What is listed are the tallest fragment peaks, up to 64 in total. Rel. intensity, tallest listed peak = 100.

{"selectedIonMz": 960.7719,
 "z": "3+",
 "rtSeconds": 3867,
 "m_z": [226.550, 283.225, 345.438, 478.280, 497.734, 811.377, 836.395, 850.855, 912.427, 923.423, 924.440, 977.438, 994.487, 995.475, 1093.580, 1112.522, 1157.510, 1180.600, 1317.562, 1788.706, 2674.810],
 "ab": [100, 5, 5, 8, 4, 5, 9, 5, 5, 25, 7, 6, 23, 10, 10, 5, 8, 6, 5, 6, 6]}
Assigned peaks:
y4: 478.280
y8: 836.395
y9: 923.423
y10(2+): 497.734
y11: 1157.510
y12: 1317.562
y16(2+): 850.855
b11: 1093.580
b12: 1180.600
y10-NH3: 977.438
Proposed sequence: GHFGPVNTIAVSPNGDC(cam)YASGGEDGFVR (high)
PTMs: carbamidomethylation on C17; Formula: C124H182N36O42S; Bond coverage: 8 of 27; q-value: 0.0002

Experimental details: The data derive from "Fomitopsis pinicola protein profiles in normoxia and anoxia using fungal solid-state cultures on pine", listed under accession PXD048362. Sample species: Fomitopsis pinicola. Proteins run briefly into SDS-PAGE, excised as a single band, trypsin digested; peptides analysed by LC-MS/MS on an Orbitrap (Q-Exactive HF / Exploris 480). Enzyme: trypsin. Run on Orbitrap Exploris 480.